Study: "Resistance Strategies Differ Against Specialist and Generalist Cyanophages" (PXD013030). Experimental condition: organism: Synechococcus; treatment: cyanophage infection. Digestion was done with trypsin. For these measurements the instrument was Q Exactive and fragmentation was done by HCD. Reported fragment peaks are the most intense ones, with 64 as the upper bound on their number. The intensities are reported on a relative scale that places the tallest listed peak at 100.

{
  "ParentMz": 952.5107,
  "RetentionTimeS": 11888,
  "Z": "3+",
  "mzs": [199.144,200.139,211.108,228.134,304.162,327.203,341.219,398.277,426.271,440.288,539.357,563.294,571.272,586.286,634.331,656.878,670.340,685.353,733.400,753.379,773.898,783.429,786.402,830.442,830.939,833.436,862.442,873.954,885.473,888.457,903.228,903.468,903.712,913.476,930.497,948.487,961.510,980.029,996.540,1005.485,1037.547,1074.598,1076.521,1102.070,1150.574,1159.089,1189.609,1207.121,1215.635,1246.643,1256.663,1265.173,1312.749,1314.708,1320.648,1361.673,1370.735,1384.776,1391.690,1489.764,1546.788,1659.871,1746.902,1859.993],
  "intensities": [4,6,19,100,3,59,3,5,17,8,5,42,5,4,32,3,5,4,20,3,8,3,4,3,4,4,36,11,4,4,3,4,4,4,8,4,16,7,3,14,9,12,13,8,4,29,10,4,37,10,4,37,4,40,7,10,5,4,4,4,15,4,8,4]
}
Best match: VQVVLNEDVLSLGKDGDLVEVAPGYAR (0.99)
Mods: none
Calculated mass: 2854.5076 Da
Peak identities: VV internal (199.144), a2 (200.139), b2-NH3 (211.108), b2 (228.134), b3 (327.203), a4 (398.277), b4 (426.271), QVVL internal (440.288), b5 (539.357), y5 (563.294), y6 (634.331), y7 (733.400), y15++ (773.898), y16++ (830.442), y16++ isotope (830.939), y8 (862.442), y17++ (873.954), y18++ (930.497), y9 (961.510), y19++ (980.029), b9 (996.540), y20++ (1037.547), y10 (1074.598), y21++ (1102.070), y22-NH3++ (1150.574), y22++ (1159.089), y23-NH3++ (1207.121), y23++ (1215.635), y12 (1246.643), y24-NH3++ (1256.663), y24++ (1265.173), y25++ (1314.708), y13 (1361.673), y14 (1489.764), y15 (1546.788), y16 (1659.871), y17 (1746.902), y18 (1859.993)